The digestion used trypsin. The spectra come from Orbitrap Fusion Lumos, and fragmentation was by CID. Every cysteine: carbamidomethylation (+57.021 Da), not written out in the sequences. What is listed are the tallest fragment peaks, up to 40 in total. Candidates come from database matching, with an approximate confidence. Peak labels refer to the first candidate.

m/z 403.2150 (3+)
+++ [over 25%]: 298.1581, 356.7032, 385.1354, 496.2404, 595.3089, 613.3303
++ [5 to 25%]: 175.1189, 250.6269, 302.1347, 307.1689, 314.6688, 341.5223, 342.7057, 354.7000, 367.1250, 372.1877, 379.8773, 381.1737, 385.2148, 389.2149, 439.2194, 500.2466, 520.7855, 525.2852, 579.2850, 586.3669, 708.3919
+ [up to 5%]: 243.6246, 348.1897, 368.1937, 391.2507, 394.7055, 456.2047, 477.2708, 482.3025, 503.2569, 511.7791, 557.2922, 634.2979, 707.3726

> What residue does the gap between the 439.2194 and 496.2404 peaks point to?
The gap comes to 57.0210. The residue that fits is glycine (G), residue mass 57.0215.

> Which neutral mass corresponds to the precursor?
1206.623 Da, which is the difference m/z − 1.00728 multiplied by 3.

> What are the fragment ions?
439.22 -> y_3 +YEK; 496.24 -> y_4 +G; 595.31 -> y_5 +V; 298.16 -> y_5²⁺; 708.39 -> y_6 +L; 354.70 -> y_6²⁺; 525.29 -> y_9²⁺ +NVQ; 372.19 -> b_4; 500.25 -> b_5 +Q; 613.33 -> b_6 +L

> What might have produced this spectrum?
SANVQLVGYEK
Match probability: 0.99

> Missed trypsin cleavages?
Zero missed sites.

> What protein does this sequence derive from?
Bacterial microcompartment shell protein PduJ (pduJ, H9L478, Salmonella typhimurium), residues 26 to 36 (shared; other genes: 4).

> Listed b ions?
b4, b5 and b6.